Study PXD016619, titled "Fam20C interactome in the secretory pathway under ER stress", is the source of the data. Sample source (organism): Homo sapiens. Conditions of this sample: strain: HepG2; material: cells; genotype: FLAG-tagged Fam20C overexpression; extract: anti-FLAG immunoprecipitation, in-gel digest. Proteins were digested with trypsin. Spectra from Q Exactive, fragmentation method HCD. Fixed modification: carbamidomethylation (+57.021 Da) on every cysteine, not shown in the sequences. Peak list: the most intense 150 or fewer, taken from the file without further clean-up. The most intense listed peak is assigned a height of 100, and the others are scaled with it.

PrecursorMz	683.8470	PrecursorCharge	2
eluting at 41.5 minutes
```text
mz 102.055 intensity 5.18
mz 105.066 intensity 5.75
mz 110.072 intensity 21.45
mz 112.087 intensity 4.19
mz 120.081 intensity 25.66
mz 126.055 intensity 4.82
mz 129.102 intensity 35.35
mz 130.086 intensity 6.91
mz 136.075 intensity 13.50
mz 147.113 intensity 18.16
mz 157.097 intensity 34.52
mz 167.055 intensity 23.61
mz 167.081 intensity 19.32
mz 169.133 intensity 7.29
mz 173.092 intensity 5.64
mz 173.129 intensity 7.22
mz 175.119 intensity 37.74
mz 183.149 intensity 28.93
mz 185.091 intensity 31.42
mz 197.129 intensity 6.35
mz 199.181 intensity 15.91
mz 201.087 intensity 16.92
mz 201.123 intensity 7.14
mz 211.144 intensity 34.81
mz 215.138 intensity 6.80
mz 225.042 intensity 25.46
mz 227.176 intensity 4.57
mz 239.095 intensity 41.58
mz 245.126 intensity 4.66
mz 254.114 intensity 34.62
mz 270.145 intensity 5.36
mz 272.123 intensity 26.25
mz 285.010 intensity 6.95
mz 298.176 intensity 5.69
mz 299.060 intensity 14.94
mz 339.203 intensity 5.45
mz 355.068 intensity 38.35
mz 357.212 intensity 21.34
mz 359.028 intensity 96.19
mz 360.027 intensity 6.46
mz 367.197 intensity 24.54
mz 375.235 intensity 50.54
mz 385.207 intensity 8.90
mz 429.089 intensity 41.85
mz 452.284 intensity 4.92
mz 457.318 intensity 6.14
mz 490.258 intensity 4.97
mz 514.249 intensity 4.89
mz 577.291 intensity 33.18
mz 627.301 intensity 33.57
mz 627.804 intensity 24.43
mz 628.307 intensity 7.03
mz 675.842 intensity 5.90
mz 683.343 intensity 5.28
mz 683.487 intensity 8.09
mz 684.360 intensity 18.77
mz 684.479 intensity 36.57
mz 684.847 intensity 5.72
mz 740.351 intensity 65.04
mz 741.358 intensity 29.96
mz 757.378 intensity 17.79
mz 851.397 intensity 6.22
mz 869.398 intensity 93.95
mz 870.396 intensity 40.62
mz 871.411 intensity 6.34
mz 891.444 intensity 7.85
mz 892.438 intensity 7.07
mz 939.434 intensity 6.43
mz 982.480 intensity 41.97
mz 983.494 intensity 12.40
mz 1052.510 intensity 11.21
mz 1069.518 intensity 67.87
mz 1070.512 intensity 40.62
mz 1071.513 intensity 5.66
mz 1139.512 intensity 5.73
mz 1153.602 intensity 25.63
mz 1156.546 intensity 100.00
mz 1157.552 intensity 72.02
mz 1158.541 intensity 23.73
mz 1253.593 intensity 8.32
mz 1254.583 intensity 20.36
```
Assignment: LPSSIEYSDLSR
Certainty: near certain, 99%
Also possible: -
Mods: none
Elemental formula: C59H95N15O22
Calculated mass: 1365.6776 Da
Mass error: +1.3 ppm
Precursor neutral mass: 1365.679 Da
Residues the ladder does not order: L10-S11
Ions assigned: y1 175.12; y3 375.24; y4 490.26; y5 577.29; y6 740.35; y7 869.40; y8 982.48; y9 1069.52; y10 1156.55; y11 1253.59; y11^2+ 627.30; b2 211.14; b3 298.18; b4 385.21; y2-NH3 245.13; y7-H2O 851.40; y10-NH3 1139.51; b4-H2O 367.20; a2 183.15; a4 357.21; internal PS-CO 157.10; internal PS-H2O 167.08; internal SI-CO 173.13; internal PS 185.09; internal SI 201.12; internal PSS-H2O 254.11; internal PSS 272.12; internal PSSIE 514.25; imm. E 102.06; imm. R-NH3 112.09; imm. Y 136.08; y11^2+ iso1 627.80; y11^2+ iso2 628.31; y6 iso1 741.36; y7 iso1 870.40; y9 iso1 1070.51; y9 iso2 1071.51; y10 iso1 1157.55